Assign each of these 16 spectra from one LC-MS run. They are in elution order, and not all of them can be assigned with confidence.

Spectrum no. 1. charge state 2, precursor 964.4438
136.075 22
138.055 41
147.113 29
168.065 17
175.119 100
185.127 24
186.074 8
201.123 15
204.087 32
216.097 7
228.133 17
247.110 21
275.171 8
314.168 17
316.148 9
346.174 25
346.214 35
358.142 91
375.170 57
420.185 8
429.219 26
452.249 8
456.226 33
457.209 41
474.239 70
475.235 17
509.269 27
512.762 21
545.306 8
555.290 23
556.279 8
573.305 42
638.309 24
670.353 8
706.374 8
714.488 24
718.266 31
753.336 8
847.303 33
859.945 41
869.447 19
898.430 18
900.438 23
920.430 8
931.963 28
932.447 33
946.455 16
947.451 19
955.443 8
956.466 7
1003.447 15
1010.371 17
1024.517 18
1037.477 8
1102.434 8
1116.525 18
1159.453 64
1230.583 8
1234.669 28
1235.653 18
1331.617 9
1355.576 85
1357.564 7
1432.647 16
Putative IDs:
#1 QVM[Oxidation]VVPVGPTC[Trioxidation]DEYAQK, probable, 85%
Protein's organism: Homo sapiens
Assigned peaks:
- imm Y, 136.075
- y1, 147.113
- b2, 228.133
- int. VM[Oxidation], 247.110
- y2, 275.171
- y3, 346.214
- b3-NH3, 358.142
- b3, 375.170
- int. PVGPT, 452.249
- b4-H2O, 456.226
- b4-NH3, 457.209
- b4, 474.239
- y4, 509.269
- a5, 545.306
- b5-H2O, 555.290
- b5-NH3, 556.279
- b5, 573.305
- y5, 638.309
- b6, 670.353
- y6, 753.336
- precursor-CH4SO 2+, 932.447
- precursor-H2O 2+, 955.443
- y9, 1102.434
- y10, 1159.453
- y12, 1355.576

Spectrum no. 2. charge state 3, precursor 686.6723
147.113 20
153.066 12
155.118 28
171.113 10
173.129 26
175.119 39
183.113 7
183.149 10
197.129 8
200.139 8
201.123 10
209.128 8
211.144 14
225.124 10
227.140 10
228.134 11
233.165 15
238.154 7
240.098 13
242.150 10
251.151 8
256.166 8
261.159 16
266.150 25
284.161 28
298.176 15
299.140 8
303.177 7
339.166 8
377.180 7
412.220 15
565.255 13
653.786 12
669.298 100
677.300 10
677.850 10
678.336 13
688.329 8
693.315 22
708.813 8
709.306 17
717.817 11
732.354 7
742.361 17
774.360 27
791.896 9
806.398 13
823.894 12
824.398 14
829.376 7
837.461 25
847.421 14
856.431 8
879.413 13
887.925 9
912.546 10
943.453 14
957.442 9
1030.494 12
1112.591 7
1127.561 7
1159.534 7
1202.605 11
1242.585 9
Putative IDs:
#1 [Acetyl]-LQQVLQM[Oxidation]ESHIQSTSDR, probable, 85%
Protein's organism: Homo sapiens
Assigned peaks:
- y1, 175.119
- a2, 256.166
- b2-H2O, 266.150
- b2, 284.161
- y3, 377.180
- b3, 412.220
- y5, 565.255
- y11 2+, 653.786
- y6, 693.315
- y12-H2O 2+, 708.813
- y12-NH3 2+, 709.306
- y12 2+, 717.817
- y13-CH4SO 2+, 742.361
- y13 2+, 774.360
- y14-CH4SO 2+, 791.896
- y7, 806.398
- y14 2+, 823.894
- y14 2+ isotope, 824.398
- y15-NH3 2+, 879.413
- y15 2+, 887.925
- y8, 943.453
- y9, 1030.494
- y10, 1159.534

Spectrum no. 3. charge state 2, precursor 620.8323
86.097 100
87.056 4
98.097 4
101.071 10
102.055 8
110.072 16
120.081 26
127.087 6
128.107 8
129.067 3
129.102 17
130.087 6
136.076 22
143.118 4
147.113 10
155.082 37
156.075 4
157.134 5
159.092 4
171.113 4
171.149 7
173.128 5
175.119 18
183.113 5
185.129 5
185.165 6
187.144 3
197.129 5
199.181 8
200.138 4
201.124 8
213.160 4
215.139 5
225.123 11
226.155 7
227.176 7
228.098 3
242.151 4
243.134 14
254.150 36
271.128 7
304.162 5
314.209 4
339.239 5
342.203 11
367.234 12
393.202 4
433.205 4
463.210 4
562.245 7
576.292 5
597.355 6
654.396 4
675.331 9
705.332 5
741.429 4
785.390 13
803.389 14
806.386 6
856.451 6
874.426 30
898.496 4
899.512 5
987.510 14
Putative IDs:
#1 [Delta:H(2)C(2)]-AGVLAQLEEER, probable, 85%
Protein's organism: Homo sapiens
Assigned peaks:
- imm L/I, 86.097
- imm Q, 101.071
- imm E, 102.055
- a2, 127.087
- b2, 155.082
- int. LA-CO, 157.134
- y1, 175.119
- int. LA, 185.129
- int. VL-CO, 185.165
- int. VL, 213.160
- int. LE-CO, 215.139
- int. LE-H2O, 225.123
- a3, 226.155
- int. QL, 242.151
- int. LE, 243.134
- b3, 254.150
- y2, 304.162
- a4, 339.239
- b4, 367.234
- y3, 433.205
- y4, 562.245
- y5, 675.331
- y6, 803.389
- y7, 874.426
- y8, 987.510

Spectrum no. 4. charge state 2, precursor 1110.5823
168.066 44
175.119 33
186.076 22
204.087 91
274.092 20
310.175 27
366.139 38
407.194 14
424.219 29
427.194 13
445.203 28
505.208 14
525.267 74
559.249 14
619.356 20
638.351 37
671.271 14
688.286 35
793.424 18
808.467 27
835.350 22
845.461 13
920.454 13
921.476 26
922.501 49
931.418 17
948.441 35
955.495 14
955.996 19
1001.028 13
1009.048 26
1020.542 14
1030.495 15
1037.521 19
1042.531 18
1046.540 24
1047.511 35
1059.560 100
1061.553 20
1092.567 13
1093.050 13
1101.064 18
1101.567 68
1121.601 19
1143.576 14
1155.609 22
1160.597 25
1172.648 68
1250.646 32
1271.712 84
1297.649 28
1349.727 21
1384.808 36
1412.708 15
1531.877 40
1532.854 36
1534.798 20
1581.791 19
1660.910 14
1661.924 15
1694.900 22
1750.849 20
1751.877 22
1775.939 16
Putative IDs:
#1 SDKNNEFIVIHNGIITNYK selected as M+1, secure, 99%
Protein's organism: Homo sapiens
Assigned peaks:
- y2, 310.175
- y3-NH3, 407.194
- y3, 424.219
- b4-H2O, 427.194
- b4, 445.203
- int. NNEF, 505.208
- y4, 525.267
- b5, 559.249
- y5, 638.351
- b6-NH3, 671.271
- b6, 688.286
- y7, 808.467
- b7, 835.350
- a8, 920.454
- y8, 922.501
- b8-NH3, 931.418
- b8, 948.441
- b17 2+, 955.495
- b17 2+ isotope, 955.996
- y17 2+, 1009.048
- b9-NH3, 1030.495
- y9-NH3, 1042.531
- b9, 1047.511
- y9, 1059.560
- precursor-H2O 2+, 1101.064
- precursor-NH3 2+, 1101.567
- b10-NH3, 1143.576
- y10-NH3, 1155.609
- b10, 1160.597
- y10, 1172.648
- y11, 1271.712
- b11, 1297.649
- y12, 1384.808
- y13, 1531.877
- b14, 1581.791
- y14, 1660.910
- y14 isotope, 1661.924
- b15, 1694.900

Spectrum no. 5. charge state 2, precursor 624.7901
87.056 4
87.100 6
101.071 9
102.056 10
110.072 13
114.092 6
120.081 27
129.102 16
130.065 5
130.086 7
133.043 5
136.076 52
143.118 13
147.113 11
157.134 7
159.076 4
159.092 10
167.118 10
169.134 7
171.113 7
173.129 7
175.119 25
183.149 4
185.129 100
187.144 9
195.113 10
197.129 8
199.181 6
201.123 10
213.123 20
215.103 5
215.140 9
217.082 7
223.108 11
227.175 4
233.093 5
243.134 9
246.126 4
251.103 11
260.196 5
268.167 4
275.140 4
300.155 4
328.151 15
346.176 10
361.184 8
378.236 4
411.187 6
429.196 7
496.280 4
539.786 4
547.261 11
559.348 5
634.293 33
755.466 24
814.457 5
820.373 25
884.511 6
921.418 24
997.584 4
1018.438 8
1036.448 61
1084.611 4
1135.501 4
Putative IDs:
#1 [Acetyl]-AVDTWSWGER, favoured, 75%
Assigned peaks:
- imm E, 102.056
- imm W, 159.092
- y1, 175.119
- a2, 185.129
- b2-H2O, 195.113
- b2, 213.123
- int. VD, 215.103
- int. DT, 217.082
- a3, 300.155
- b3, 328.151
- y3, 361.184
- b4-H2O, 411.187
- b4, 429.196
- y4, 547.261
- y5, 634.293
- y6, 820.373
- y7, 921.418
- y8-H2O, 1018.438
- y8, 1036.448

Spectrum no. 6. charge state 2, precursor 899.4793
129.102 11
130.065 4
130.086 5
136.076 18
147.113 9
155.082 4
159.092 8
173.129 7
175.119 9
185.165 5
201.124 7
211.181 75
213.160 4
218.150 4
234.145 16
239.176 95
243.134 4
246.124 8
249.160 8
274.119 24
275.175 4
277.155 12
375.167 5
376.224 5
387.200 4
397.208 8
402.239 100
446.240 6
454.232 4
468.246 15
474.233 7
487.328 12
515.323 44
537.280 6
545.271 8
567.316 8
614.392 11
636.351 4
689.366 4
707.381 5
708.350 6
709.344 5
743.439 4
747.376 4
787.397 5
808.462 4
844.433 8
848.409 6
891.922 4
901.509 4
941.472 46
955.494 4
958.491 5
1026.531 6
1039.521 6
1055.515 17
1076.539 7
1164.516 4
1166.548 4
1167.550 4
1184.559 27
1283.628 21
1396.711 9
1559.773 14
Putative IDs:
#1 [Delta:H(2)C(2)]-LVYLVENPGGYVAYSK, probable, 85%
Protein's organism: Homo sapiens
Assigned peaks:
- y1-H2O, 129.102
- y1-NH3, 130.086
- imm Y, 136.076
- y1, 147.113
- int. PG, 155.082
- int. LV-CO, 185.165
- a2, 211.181
- int. LV, 213.160
- y2, 234.145
- b2, 239.176
- int. YL-CO, 249.160
- int. YL, 277.155
- int. PGGY, 375.167
- int. VYL, 376.224
- y3, 397.208
- b3, 402.239
- y4, 468.246
- int. PGGYV, 474.233
- a4, 487.328
- b4, 515.323
- int. PGGYVA, 545.271
- y5, 567.316
- b5, 614.392
- b6, 743.439
- y7, 787.397
- y9, 941.472
- y10, 1055.515
- y11-H2O, 1166.548
- y11-H2O isotope, 1167.550
- y11, 1184.559
- y12, 1283.628
- y13, 1396.711
- y14, 1559.773

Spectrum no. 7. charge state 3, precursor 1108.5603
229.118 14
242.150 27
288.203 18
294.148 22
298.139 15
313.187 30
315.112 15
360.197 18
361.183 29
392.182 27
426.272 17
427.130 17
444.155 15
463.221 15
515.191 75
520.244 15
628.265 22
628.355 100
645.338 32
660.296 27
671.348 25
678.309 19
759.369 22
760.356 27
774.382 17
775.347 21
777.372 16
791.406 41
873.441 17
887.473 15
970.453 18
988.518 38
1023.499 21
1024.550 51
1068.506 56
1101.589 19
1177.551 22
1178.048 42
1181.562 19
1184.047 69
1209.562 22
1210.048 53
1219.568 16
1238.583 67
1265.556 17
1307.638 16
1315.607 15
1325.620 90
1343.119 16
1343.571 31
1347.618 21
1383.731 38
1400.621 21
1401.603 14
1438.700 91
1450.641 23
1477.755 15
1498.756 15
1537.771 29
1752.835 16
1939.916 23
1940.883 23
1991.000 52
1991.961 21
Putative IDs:
#1 WTTNTGPTPHQTPYQLDPANITLEPMEIR selected as M+2, uncertain, 55%
#2 WTTN[Deamidated]TGPTPHQTPYQLDPANITLEPMEIR selected as M+1, outside chance, 25%
Deamidation and a 13C precursor both add about 1 Da.
Assigned peaks (best match):
- y2, 288.203
- a3, 361.183
- y5, 645.338
- y6, 774.382
- y7, 887.473
- y8, 988.518
- y9, 1101.589
- b22-NH3 2+, 1209.562
- y12, 1383.731
- y13, 1498.756

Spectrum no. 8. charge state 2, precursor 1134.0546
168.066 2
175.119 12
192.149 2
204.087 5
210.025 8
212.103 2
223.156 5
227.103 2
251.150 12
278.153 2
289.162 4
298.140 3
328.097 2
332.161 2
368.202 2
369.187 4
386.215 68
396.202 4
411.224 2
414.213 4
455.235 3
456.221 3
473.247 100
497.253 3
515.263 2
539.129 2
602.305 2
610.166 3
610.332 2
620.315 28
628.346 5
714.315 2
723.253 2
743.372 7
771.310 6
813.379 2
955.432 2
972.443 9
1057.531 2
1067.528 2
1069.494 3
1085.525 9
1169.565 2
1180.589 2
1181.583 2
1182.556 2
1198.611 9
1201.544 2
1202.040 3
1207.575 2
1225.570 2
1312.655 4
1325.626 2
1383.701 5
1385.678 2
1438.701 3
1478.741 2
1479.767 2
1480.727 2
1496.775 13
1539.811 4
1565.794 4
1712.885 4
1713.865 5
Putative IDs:
#1 HLYTLDGGDIINALC[Trioxidation]FSPNR, probable, 90%
Protein's organism: Homo sapiens
Assigned peaks:
- y1, 175.119
- int. PN, 212.103
- a2, 223.156
- b2, 251.150
- y2, 289.162
- int. FSP, 332.161
- y3-H2O, 368.202
- y3-NH3, 369.187
- y3, 386.215
- b3-H2O, 396.202
- b3, 414.213
- y4-H2O, 455.235
- y4-NH3, 456.221
- y4, 473.247
- b4-H2O, 497.253
- b4, 515.263
- y5-H2O, 602.305
- b5-H2O, 610.332
- y5, 620.315
- b5, 628.346
- b6, 743.372
- y6, 771.310
- y8, 955.432
- b9, 972.443
- a10, 1057.531
- b10, 1085.525
- b11-H2O, 1180.589
- b11-H2O isotope, 1181.583
- y10, 1182.556
- b11, 1198.611
- b12, 1312.655
- b13, 1383.701
- b14, 1496.775

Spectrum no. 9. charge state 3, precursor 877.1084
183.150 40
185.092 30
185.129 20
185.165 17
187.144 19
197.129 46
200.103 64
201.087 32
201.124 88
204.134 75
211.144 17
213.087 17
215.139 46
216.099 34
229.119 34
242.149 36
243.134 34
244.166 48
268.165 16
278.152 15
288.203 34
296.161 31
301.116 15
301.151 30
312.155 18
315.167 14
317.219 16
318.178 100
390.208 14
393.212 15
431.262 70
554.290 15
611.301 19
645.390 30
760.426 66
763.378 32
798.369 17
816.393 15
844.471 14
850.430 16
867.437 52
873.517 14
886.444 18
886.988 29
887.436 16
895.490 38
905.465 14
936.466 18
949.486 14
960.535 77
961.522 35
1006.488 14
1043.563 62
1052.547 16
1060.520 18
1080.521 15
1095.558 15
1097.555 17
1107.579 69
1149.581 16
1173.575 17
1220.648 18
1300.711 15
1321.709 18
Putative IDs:
#1 AQNSTELAAEEYTLM[Oxidation]SIDTIINGK selected as M+1, probable, 95%
Protein's organism: Homo sapiens
Assigned peaks:
- b2, 200.103
- y2, 204.134
- y3-NH3, 301.151
- y3, 318.178
- y4, 431.262
- y10 2+, 554.290
- y6, 645.390
- y7, 760.426
- b8-NH3, 798.369
- y8, 873.517
- b9, 886.444
- y9, 960.535
- y10, 1107.579
- y11, 1220.648
- y12, 1321.709

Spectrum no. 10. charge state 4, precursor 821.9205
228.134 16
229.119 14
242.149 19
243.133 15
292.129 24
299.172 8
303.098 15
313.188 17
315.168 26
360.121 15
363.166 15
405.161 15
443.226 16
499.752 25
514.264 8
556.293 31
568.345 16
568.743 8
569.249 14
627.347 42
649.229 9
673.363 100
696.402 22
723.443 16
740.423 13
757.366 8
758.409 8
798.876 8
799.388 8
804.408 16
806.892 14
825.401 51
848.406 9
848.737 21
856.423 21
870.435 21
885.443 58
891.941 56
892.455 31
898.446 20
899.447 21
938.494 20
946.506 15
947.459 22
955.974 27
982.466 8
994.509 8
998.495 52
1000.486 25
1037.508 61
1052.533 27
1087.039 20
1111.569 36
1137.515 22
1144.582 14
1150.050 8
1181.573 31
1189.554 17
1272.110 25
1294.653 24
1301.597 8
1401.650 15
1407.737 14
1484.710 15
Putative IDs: unidentified

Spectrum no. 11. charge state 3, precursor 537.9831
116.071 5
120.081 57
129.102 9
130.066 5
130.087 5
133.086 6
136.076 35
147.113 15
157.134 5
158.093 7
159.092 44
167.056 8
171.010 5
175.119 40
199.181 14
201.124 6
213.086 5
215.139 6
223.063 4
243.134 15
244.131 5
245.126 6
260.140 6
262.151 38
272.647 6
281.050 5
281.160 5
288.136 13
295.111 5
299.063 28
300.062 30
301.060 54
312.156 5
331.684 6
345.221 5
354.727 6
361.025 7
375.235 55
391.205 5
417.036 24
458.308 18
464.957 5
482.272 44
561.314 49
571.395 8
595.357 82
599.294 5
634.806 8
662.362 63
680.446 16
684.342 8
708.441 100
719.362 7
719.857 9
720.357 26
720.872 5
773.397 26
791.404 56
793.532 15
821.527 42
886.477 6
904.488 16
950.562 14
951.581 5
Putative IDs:
#1 [Delta:H(2)C(2)]-ARLDLLLETWISR, favoured, 75%
Assigned peaks:
- y1-NH3, 158.093
- imm W, 159.092
- y1, 175.119
- int. IS, 201.124
- int. LE-CO, 215.139
- int. LE, 243.134
- y2-NH3, 245.126
- int. TW-CO, 260.140
- y2, 262.151
- y4-NH3 2+, 272.647
- y4 2+, 281.160
- int. TW, 288.136
- y5 2+, 331.684
- b6 2+, 354.727
- y3, 375.235
- b4, 482.272
- y4, 561.314
- b5, 595.357
- y5, 662.362
- a6, 680.446
- b6, 708.441
- y6-H2O, 773.397
- y6, 791.404
- a7, 793.532
- b7, 821.527
- y7-H2O, 886.477
- y7, 904.488
- b8, 950.562

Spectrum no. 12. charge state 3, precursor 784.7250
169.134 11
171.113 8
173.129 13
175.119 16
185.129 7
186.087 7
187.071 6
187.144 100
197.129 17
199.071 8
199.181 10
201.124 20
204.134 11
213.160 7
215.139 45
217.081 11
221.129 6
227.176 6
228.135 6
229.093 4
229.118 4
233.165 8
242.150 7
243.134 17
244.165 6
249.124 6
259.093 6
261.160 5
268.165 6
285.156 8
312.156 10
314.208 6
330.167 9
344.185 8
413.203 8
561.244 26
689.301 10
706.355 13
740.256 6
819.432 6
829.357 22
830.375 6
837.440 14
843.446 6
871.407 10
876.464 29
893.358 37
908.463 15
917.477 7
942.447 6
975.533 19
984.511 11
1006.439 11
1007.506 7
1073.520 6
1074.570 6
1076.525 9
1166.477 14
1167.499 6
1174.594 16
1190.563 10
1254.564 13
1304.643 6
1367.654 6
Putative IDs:
#1 TLEEAVNNIITFLGM[Oxidation]QPC[Carbamidomethyl]ER selected as M+1, secure, 98%
Protein's organism: Homo sapiens
Assigned peaks:
- y1, 175.119
- a2, 187.144
- b2-H2O, 197.129
- b2, 215.139
- int. AVN, 285.156
- b3, 344.185
- y4, 561.244
- y5, 689.301
- y7-CH4SO, 829.357
- b8, 871.407
- y7, 893.358
- y8-CH4SO, 942.447
- b9, 984.511
- y8, 1006.439
- y10-CH4SO, 1190.563
- y10, 1254.564
- y11, 1367.654

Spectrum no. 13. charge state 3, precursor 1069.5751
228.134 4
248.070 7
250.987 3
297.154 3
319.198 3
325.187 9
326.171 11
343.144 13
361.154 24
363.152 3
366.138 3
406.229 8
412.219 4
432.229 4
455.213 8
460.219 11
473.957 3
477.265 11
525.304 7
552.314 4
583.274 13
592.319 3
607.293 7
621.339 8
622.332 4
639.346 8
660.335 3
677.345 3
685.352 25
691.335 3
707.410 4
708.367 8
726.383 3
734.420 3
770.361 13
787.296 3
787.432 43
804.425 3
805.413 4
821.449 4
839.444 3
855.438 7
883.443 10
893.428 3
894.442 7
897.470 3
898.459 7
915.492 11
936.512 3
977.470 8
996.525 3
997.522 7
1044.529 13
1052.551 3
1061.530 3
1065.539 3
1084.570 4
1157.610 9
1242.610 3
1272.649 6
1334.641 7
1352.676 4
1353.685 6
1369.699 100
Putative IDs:
#1 C[Carbamidomethyl]SLVFYILSPLNLNSIPDIEQPNVASATK selected as M+3, favoured, 80%
#2 C[Carbamidomethyl]SLVFYILSPLNLN[Deamidated]SIPDIEQPNVASATK selected as M+2, outside chance, 10%
#3 C[Carbamidomethyl]SLVFYILSPLN[Deamidated]LNSIPDIEQPNVASATK selected as M+2, outside chance, 5%
Deamidation and a 13C precursor both add about 1 Da.
Protein's organism: Homo sapiens
Assigned peaks (best match):
- int. LN, 228.134
- b2, 248.070
- y3, 319.198
- int. PLN, 325.187
- int. IPD, 326.171
- b3-H2O, 343.144
- b3, 361.154
- y4, 406.229
- int. SPLN, 412.219
- a4, 432.229
- int. PDIE, 455.213
- b4, 460.219
- y5, 477.265
- int. PLNLN, 552.314
- int. PDIEQ, 583.274
- b5, 607.293
- int. PLNLNS, 639.346
- y13 2+, 685.352
- b6, 770.361
- y8, 787.432
- b7, 883.443
- y9-H2O, 897.470
- y9-NH3, 898.459
- y9, 915.492
- b8, 996.525
- b8 isotope, 997.522
- y10, 1044.529
- y20-NH3 2+, 1052.551
- b9-H2O, 1065.539
- y11, 1157.610
- y12, 1272.649
- y13-NH3, 1352.676
- y13-NH3 isotope, 1353.685
- y13, 1369.699

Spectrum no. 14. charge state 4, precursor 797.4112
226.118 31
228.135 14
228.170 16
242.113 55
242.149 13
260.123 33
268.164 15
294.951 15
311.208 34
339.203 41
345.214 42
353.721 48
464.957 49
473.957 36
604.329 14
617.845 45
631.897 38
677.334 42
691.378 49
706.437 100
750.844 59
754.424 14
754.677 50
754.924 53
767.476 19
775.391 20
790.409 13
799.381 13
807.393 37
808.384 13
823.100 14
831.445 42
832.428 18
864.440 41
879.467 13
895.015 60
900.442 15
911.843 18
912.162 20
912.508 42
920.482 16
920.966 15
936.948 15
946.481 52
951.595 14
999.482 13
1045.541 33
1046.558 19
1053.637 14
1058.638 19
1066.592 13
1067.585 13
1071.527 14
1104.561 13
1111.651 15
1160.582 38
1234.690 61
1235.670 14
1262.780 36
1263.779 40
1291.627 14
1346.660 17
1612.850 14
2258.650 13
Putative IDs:
#1 NKDHGMLSAAASLGM[Oxidation]ILLWDVDGGLTQIDK selected as M+1, favoured, 80%
#2 NKDHGM[Oxidation]LSAAASLGMILLWDVDGGLTQIDK selected as M+1, outside chance, 10%
These differ only in where the modification sits.
Protein's organism: Homo sapiens
Assigned peaks (best match):
- b2-NH3, 226.118
- int. GGL, 228.135
- y5, 604.329
- b14 2+, 677.334
- b15 2+, 750.844
- b16 2+, 807.393
- y8, 831.445
- b18 2+, 920.482
- y9, 946.481
- y10, 1045.541
- y11, 1160.582
- b25 2+, 1291.627
- y12, 1346.660

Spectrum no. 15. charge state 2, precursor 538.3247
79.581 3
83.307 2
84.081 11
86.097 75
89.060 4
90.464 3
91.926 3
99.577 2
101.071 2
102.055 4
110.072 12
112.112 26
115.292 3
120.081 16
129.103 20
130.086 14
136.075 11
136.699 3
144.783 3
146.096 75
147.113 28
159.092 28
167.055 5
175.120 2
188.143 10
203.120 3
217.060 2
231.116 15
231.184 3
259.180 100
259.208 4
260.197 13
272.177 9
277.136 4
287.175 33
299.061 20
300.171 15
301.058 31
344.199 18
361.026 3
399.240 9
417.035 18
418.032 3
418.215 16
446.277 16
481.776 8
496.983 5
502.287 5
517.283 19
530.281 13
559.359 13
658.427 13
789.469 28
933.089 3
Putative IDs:
#1 [Delta:H(2)C(2)]-LFMVLWLK, probable, 85%
Protein's organism: Homo sapiens
Assigned peaks:
- imm K-NH3, 84.081
- imm L/I, 86.097
- a1, 112.112
- imm F, 120.081
- y1-H2O, 129.103
- y1-NH3, 130.086
- y1, 147.113
- imm W, 159.092
- int. MV-CO, 203.120
- int. MV, 231.116
- a2, 259.180
- y2, 260.197
- int. LW-CO, 272.177
- b2, 287.175
- int. LW, 300.171
- int. MVL, 344.199
- int. VLW, 399.240
- b3, 418.215
- y3, 446.277
- b4, 517.283
- int. MVLW, 530.281
- y4, 559.359
- y5, 658.427
- y6, 789.469

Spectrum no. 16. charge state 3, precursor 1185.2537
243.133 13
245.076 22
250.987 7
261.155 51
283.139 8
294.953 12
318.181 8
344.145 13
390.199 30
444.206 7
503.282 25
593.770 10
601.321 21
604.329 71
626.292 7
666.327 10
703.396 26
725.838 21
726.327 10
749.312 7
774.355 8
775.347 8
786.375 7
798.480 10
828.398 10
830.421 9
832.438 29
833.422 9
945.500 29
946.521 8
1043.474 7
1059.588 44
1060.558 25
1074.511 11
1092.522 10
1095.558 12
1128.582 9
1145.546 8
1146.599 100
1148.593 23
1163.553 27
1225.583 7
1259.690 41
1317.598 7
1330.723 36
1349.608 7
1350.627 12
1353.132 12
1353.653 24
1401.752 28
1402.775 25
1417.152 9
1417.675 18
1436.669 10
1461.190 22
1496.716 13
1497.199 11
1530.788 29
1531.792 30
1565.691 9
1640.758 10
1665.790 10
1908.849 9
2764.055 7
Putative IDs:
#1 LSLSAETQDFAGESEVDEIEAALSNLEVTLEGGK selected as M+2, secure, 99%
Protein's organism: Homo sapiens
Assigned peaks:
- int. EI, 243.133
- int. DE, 245.076
- y3, 261.155
- int. EVD, 344.145
- y4, 390.199
- int. SNLE, 444.206
- y5, 503.282
- b6, 601.321
- y6, 604.329
- y7, 703.396
- b8, 830.421
- y8, 832.438
- b10-H2O, 1074.511
- b10, 1092.522
- y11-H2O, 1128.582
- b11-H2O, 1145.546
- y11, 1146.599
- b11, 1163.553
- y12, 1259.690
- y13, 1330.723
- b13, 1349.608
- y26-NH3 2+, 1353.132
- y14, 1401.752
- y27-NH3 2+, 1417.152
- b14, 1436.669
- y15, 1530.788
- y15 isotope, 1531.792
- b15, 1565.691
- b18, 1908.849

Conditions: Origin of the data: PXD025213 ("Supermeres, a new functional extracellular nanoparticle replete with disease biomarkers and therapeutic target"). Source organism: Homo sapiens. Proteolytic enzyme: trypsin. Peptides were fragmented with HCD and the spectra were recorded on Q Exactive Plus.